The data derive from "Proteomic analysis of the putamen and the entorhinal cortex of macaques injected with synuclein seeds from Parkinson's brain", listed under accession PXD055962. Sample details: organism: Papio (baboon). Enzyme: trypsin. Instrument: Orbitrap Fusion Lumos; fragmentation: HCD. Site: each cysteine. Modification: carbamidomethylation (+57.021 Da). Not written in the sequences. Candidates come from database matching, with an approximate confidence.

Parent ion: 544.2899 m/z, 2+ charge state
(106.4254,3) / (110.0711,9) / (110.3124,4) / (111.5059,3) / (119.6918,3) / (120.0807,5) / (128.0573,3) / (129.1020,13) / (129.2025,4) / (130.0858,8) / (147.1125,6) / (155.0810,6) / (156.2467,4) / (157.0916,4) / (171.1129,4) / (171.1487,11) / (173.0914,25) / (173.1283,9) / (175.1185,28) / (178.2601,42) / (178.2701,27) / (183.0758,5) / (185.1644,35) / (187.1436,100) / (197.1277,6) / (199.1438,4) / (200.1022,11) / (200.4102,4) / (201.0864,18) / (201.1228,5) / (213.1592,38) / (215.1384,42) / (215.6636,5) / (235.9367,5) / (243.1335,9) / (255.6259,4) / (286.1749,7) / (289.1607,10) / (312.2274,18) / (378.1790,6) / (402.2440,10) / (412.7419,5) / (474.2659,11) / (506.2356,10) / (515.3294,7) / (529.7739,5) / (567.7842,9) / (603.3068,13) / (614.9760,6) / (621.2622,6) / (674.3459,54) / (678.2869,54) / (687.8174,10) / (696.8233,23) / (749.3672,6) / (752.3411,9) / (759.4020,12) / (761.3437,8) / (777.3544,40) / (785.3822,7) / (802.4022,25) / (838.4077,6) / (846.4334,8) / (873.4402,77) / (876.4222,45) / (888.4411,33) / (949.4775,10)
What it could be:
- TLAQAEALDR (0.99)
Modifications: none
Chemical formula: C45H78N14O17
Monoisotopic mass: 1086.5669 Da
Precursor error: -1.6 ppm
Explained intensity: 35%
Bond coverage: 6 of 9
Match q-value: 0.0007
Order not shown by the fragments: T1-L2, A7-D9
Labelled peaks:
y(1)	175.1185
y(4)	474.2659
y(5)	603.3068
y(6)	674.3459
y(7)	802.4022
y(8)	873.4402
b(2)	215.1384
b(3)	286.1749
y(7)-NH3	785.3822
b(2)-H2O	197.1277
a(2)	187.1436